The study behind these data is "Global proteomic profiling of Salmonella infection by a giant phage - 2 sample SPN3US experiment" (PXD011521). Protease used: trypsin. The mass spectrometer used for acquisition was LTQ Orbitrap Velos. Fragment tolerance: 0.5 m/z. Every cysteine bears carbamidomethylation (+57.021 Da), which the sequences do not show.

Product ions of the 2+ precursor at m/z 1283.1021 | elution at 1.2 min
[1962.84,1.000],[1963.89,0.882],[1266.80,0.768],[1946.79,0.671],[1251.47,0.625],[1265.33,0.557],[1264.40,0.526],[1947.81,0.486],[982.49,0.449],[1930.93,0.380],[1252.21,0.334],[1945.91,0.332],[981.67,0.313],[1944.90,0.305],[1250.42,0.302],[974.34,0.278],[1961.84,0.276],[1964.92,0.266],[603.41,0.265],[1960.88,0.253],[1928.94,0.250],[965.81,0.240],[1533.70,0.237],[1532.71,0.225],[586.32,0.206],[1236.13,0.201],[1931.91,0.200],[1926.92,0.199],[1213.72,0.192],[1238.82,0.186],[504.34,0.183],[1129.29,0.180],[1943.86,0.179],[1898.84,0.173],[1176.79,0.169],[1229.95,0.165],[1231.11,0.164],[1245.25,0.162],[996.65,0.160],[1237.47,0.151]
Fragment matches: no ion series assigned
Peptide call: unknown
Neutral mass: 2564.190 Da